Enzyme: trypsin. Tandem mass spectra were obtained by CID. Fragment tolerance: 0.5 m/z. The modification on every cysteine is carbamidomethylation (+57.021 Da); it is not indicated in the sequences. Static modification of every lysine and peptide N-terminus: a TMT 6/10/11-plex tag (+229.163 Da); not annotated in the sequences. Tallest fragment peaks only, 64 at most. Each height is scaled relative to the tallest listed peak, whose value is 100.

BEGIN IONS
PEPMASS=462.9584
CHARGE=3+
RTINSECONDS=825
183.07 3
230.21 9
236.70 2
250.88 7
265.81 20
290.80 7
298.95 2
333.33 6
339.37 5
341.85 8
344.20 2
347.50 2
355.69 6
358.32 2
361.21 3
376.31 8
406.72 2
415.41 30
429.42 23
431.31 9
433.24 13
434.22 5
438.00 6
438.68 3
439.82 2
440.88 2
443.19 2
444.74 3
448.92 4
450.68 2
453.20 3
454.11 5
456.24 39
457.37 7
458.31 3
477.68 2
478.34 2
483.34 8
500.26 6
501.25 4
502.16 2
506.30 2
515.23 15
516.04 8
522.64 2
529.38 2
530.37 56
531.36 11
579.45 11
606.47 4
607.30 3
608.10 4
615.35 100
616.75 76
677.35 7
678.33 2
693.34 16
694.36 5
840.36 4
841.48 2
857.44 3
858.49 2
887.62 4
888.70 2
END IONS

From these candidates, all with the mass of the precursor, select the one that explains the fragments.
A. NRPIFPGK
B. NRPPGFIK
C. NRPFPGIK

Answer: A
In terms of matched b and y ions, the counts are 18 for A, 12 for B and 10 for C.

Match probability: 99%
Fragment matches: 530.37 [y3] | 415.41 [y2-H2O] | 429.42 [b5^2] | 265.81 [y3^2] | 693.34 [b4-NH3] | 433.24 [y2] | 579.45 [b3-H2O] | 531.36 [y3 M+1] | 376.31 [y1] | 483.34 [b2-NH3] | 677.35 [y4] | 355.69 [b4^2] | 500.26 [b2] | 434.22 [y2 M+1] | 339.37 [y4^2] | 694.36 [b4-NH3 M+1] | 887.62 [y6] | 857.44 [b5] | 678.33 [y4 M+1] | 888.70 [y6 M+1] | 858.49 [b5 M+1]